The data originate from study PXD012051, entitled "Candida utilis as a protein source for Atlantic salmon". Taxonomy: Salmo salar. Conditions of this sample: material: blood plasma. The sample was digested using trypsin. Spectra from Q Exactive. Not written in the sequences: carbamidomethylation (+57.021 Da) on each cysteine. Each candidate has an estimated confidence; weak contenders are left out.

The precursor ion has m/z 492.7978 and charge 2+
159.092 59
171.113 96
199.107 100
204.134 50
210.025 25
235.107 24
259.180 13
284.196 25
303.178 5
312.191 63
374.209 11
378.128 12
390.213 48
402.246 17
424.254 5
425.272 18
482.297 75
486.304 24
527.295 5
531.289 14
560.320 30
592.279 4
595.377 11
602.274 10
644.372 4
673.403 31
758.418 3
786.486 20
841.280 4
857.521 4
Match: [+26.0157]-TAILKQER
Estimated probability: 0.65
Other candidates: none close
Observed mass: 983.581 Da
Interpreted peaks: 171.113 = a2 | 199.107 = b2 | 284.196 = a3 | 312.191 = b3 | 425.272 = b4 | 560.320 = y4 | 673.403 = y5 | 786.486 = y6 | 857.521 = y7